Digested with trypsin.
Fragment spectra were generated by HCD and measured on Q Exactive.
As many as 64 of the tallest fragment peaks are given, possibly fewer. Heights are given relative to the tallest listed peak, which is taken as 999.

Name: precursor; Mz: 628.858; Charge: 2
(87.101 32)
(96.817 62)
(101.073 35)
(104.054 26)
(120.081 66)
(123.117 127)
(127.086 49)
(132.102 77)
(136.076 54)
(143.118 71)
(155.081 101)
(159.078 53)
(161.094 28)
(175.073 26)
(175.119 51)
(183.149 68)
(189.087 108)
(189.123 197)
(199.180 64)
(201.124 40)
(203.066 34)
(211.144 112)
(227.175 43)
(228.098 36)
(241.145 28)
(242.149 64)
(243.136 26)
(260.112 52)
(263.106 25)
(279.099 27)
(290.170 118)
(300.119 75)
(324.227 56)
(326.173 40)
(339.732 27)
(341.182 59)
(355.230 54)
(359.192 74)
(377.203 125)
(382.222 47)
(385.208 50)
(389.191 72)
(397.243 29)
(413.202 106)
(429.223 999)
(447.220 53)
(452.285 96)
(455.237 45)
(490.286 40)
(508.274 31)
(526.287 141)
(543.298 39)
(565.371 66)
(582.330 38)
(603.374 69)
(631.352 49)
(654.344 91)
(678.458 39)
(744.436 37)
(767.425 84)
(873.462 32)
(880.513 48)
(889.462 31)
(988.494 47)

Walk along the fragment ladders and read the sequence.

With m/z 628.858 and charge 2+, the precursor has a neutral mass of 1255.701 Da.

The y-ion series, read from the C-terminus, with a start of 19.018 (water plus a proton):
y1 132.102: +113.084 = L/I
y2 189.123: +57.021 = G
y3 290.170: +101.047 = T
y4 377.203: +87.033 = S
y5 490.286: +113.083 = L/I
y6 603.374: +113.088 = L/I
MH+ - last y ion: 653.33 = a gap, not read here

b fragments, read from the N-terminus, starting with one proton (1.007):
b2 203.066: +202.059 = maybe A + M, or D + S; order not shown
b3 300.119: +97.053 = P
b4 413.202: +113.083 = L/I
b5 526.287: +113.085 = L/I
b6 654.344: +128.057 = Q
b7 767.425: +113.081 = L/I
b8 880.513: +113.088 = L/I

Partial sequence: <gap 202.059>PLLQLLSTGL. Each L may be isoleucine.

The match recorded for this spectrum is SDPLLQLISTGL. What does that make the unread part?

202.059: SD, 202.059 by calculation
Its calculated mass is 1255.702 Da, and the precursor gives 1255.701.

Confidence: very high
Annotation: 132.102 = y(1); 189.123 = y(2); 290.170 = y(3); 377.203 = y(4); 490.286 = y(5); 603.374 = y(6); 203.066 = b(2); 300.119 = b(3); 413.202 = b(4); 526.287 = b(5); 654.344 = b(6); 767.425 = b(7); 880.513 = b(8); 359.192 = y(4)-H2O; 508.274 = b(5)-H2O; 175.073 = a(2); 385.208 = a(4); 324.227 = int PLL; 326.173 = int DPL; 452.285 = int PLLQ; 565.371 = int PLLQL; 678.458 = int PLLQLI